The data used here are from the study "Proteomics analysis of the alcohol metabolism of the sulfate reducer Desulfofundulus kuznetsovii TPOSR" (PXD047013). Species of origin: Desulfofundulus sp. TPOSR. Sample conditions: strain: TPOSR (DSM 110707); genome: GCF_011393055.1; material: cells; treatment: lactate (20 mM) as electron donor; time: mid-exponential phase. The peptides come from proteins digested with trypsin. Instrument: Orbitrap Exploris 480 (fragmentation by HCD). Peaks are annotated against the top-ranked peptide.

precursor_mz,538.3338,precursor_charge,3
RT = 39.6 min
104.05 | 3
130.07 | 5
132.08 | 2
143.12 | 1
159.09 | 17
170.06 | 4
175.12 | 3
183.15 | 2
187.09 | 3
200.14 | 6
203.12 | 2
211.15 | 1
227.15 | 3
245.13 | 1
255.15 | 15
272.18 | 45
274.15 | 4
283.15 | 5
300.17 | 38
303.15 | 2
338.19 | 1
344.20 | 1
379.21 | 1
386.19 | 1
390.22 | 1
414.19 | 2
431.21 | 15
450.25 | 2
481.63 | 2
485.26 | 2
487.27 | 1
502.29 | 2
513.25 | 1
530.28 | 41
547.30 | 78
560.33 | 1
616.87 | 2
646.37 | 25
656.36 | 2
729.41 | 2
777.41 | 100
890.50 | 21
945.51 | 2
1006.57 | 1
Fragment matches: 175.12 (y1); 338.19 (y2); 390.22 (y6++); 1006.57 (y9); 560.33 (y10++); 616.87 (y11++); 481.63 (y13+++); 143.12 (a2)
Ranking:
* AVPILLGGLAKLEYR (confidence 0.90)
Modified residues: none | Explained intensity: 3% | Backbone bonds with an ion: 7 of 14 | Neutral mass: 1611.980 Da | Residues the ladder does not order: A1-V2, P3-I4, G7-L9, A10-E13
Looks chimeric with: WLMVPAFGR, charge 2, m/z 538.79; its peaks: 300.17 (b2); 379.21 (y3); 431.21 (b3); 450.25 (y4); 530.28 (b4); 547.30 (y5); 646.37 (y6); 777.41 (y7); 890.50 (y8)